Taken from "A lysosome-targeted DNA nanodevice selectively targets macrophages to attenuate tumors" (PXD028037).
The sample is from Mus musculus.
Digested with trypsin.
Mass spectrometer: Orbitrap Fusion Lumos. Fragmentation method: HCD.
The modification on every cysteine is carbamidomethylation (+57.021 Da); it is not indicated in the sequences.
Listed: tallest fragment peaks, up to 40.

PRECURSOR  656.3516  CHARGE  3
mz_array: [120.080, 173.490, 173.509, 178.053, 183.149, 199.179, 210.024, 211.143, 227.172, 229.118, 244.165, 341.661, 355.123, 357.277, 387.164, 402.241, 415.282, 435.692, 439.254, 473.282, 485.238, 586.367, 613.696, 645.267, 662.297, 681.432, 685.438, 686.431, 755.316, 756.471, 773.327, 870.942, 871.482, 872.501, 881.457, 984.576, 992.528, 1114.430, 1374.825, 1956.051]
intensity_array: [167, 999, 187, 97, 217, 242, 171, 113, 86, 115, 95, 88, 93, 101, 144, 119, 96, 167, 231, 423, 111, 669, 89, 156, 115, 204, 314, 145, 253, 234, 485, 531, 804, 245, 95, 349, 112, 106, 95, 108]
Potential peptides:
#1 QQDLCQPLLDAVLANIR 99%
Formula: C84H143N25O27S
Theoretical neutral mass: 1966.0306 Da
Precursor mass error: +1.2 ppm
Backbone bonds with an ion: 10 of 16
From protein: Mediator of RNA polymerase II transcription subunit 15 (Med15, Q924H2)
Position in protein: 615-631
Protein's organism: Mus musculus
Precursor neutral mass: 1966.033 Da
Stretches of unproven order: Q1-L4, P7-L8, N15-R17
Peak labels: 183.149 int. PL-CO | 211.143 int. PL | 229.118 int. DL | 355.123 b3-NH3 | 402.241 y3 | 439.254 int. PLLD | 473.282 y4 | 485.238 b4 | 586.367 y5 | 645.267 b5 | 685.438 y6 | 755.316 b6-H2O | 756.471 y7 | 773.327 b6 | 871.482 y8 | 984.576 y9